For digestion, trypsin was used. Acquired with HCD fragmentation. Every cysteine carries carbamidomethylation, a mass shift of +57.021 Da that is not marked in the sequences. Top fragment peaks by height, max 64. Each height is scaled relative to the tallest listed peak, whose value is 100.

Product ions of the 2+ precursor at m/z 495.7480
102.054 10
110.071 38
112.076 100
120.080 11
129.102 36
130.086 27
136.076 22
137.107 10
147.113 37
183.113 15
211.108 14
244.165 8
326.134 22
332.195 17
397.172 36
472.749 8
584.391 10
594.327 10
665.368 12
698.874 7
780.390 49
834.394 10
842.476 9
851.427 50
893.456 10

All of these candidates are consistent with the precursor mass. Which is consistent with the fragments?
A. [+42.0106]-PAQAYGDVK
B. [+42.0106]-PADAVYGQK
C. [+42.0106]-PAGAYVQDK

B, that is, [+42.0106]-PADAVYGQK.

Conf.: 99%
Matched peaks: 147.113 [y1 +K], 332.195 [y3 +GQ], 594.327 [y5 +VY], 665.368 [y6 +A], 780.390 [y7 +D], 851.427 [y8 +A], 211.108 [b2 +[+42.0106]-PA], 326.134 [b3 +D], 397.172 [b4 +A], 129.102 [y1-H2O], 130.086 [y1-NH3], 834.394 [y8-NH3], 112.076 [a1], 183.113 [a2], 136.076 [imm(Y)]